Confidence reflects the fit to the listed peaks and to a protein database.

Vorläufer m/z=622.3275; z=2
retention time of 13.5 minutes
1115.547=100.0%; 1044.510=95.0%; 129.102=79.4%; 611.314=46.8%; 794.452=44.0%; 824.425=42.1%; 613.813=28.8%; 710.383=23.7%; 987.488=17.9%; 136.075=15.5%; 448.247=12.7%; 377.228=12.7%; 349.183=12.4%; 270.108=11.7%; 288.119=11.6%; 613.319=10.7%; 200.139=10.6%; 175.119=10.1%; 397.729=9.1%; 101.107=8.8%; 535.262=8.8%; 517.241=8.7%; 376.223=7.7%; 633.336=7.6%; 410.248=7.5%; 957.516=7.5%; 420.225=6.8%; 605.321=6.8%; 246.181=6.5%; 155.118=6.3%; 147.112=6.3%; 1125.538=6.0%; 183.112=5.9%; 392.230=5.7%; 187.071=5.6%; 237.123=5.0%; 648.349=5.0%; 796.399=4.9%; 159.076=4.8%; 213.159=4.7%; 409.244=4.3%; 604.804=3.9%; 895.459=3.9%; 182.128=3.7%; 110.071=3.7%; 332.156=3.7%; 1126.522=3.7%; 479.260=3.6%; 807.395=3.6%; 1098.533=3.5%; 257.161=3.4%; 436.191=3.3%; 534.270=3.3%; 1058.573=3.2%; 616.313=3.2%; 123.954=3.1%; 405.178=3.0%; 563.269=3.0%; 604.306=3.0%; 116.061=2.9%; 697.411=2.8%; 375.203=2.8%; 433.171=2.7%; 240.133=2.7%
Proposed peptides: {"KAGYNVYVSSR": 0.99}
Formula: C55H86N16O17; Theoretical neutral mass: 1242.6357 Da; Error: +3.8 ppm; Share of listed intensity explained: 62%; Bonds covered: 9 of 10; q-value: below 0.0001; Neutral mass: 1242.640 Da; Stretches of unproven order: none
Peak labels: y1 +R = 175.119 | y3 +SS = 349.183 | y4 +V = 448.247 | y5 +Y = 611.314 | y6 +V = 710.383 | y7 +N = 824.425 | y8 +Y = 987.488 | y9 +G = 1044.510 | y10 +A = 1115.547 | b2 +KA = 200.139 | b3 +G = 257.161 | b4 +Y = 420.225 | b5 +N = 534.270 | b6 +V = 633.336 | b7 +Y = 796.399 | b8 +V = 895.459 | y3-NH3 = 332.156 | y7-NH3 = 807.395 | b2-H2O = 182.128 | b2-NH3 = 183.112 | b3-NH3 = 240.133 | b5-NH3 = 517.241 | b6-NH3 = 616.313 | a1 = 101.107 | a4 = 392.230 | precursor-H2O 2+ = 613.319 | precursor-NH3 2+ = 613.813 | Imm-Y = 136.075

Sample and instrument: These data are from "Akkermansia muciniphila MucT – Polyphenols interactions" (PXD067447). The sample under study is from Akkermansia muciniphila ATCC BAA-835. The study examines how the gut bacterium Akkermansia muciniphila MucT adapts at the proteome level to dietary proanthocyanidins, with attention to iron acquisition and xenosiderophore uptake. Cultures were grown in basal medium with cranberry PACs, grape skin PACs, urolithin A or a vehicle control, in triplicate, and harvested after 12 and 21 hours. Sample conditions: strain: MucT (ATCC BAA-835); material: cells; medium: basal medium; treatment: vehicle control; time: 21 h. Protein digestion was performed with trypsin. The fragmentation method was HCD, and the measurements were made on Orbitrap Exploris 480.